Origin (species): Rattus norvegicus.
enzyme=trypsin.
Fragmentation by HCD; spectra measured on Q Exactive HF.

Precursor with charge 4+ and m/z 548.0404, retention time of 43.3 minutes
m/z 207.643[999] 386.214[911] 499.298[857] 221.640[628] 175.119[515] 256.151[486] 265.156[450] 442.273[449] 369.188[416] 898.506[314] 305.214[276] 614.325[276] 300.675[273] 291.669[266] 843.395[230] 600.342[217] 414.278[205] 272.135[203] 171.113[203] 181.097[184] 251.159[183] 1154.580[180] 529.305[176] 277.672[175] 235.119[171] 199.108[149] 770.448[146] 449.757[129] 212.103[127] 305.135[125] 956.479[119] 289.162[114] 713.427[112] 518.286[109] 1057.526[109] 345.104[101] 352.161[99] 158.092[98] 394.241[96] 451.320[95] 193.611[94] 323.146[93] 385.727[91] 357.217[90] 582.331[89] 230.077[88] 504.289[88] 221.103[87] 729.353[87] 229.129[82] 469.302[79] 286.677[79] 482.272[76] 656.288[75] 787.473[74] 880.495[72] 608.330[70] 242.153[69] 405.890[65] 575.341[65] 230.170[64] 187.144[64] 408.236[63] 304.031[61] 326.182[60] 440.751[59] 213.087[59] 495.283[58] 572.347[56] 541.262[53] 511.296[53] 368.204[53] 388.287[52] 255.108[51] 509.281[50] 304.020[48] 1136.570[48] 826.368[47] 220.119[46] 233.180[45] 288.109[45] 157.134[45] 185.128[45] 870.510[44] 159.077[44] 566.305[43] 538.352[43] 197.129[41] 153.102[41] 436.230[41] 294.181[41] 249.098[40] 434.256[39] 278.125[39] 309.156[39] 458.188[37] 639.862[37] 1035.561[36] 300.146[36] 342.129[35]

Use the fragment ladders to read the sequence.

The precursor sits at m/z 548.0404 with charge 4+, so the neutral mass is 2188.132 Da.

y ions read from the C-terminal end; the starting point is water plus a proton (19.018):
y1 175.119: +156.101 = R
y2 289.162: +114.043 = N
y3 386.214: +97.052 = P
y4 499.298: +113.084 = L/I
y5 614.325: +115.027 = D
y6 729.353: +115.028 = D
y7 843.395: +114.042 = N
y8 956.479: +113.084 = L/I
y9 1057.526: +101.047 = T
y10 1154.580: +97.054 = P
Subtract the last y ion from the whole peptide (MH+): 1034.56 = a gap (residues unknown)

b series from the N-terminal end, starting value H+ (1.007):
b1 442.273: +441.266 = H with the terminal +304.21
b2 529.305: +87.032 = S
b3 600.342: +71.037 = A
b4 713.427: +113.085 = L/I
b5 770.448: +57.021 = G
b6 898.506: +128.058 = Q
b7 1035.561: +137.055 = H

Calculated mass 2188.131 Da; matched peptide (tmtpro)-HSALGQHPTINDDLPNR. The steps do not tell L from I, so the letters chosen there are not shown by the ladders.

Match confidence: 99%
Labelled peaks:
int AL-CO 157.134
y1-NH3 158.092
int SA 159.077
int LG 171.113
y1 175.119
int PT-H2O 181.097
int AL 185.128
y3²⁺ 193.611
int PT 199.108
int PN 212.103
b1²⁺ 221.640
int ND 230.077
int HP 235.119
b2-H2O²⁺ 256.151
b2²⁺ 265.156
y2-NH3 272.135
y2 289.162
b3-H2O²⁺ 291.669
b3²⁺ 300.675
tag ion 305.214
int GQH 323.146
int NDD 345.104
b4²⁺ 357.217
y3-H2O 368.204
y3-NH3 369.188
b5²⁺ 385.727
y3 386.214
a1 414.278
int LGQH 436.230
b6-H2O²⁺ 440.751
b1 442.273
b6²⁺ 449.757
int INDD 458.188
y4-NH3 482.272
y4 499.298
b7-H2O²⁺ 509.281
b2-H2O 511.296
b7²⁺ 518.286
b2 529.305
int PTIND 541.262
a3 572.347
b3-H2O 582.331
b3 600.342
b9-H2O²⁺ 608.330
y5 614.325
int PTINDD 656.288
b4 713.427
y6 729.353
b5 770.448
y7-NH3 826.368
y7 843.395
a6 870.510
b6-H2O 880.495
b6 898.506
y8 956.479
b7 1035.561
y9 1057.526
y10-H2O 1136.570
y10 1154.580